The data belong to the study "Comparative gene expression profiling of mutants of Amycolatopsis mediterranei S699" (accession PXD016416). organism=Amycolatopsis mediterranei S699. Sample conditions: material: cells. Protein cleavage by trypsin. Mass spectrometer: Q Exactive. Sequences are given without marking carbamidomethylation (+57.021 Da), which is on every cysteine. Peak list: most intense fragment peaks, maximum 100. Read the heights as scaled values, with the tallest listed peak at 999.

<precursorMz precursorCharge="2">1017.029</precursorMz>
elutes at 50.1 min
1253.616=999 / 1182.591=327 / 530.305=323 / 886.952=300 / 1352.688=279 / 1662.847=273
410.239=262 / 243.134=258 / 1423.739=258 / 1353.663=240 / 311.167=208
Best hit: LEQPAAAVANEYFVGAINR
ID confidence: 90%
Formula: C91H141N25O28 | Calculated mass: 2032.0378 Da | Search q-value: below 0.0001
Peak identities:
530.31 → y5
1182.59 → y10
1253.62 → y11
1352.69 → y12
1423.74 → y13
1662.85 → y16
243.13 → b2
886.95 → y17-H2O++
410.24 → PAAAV internal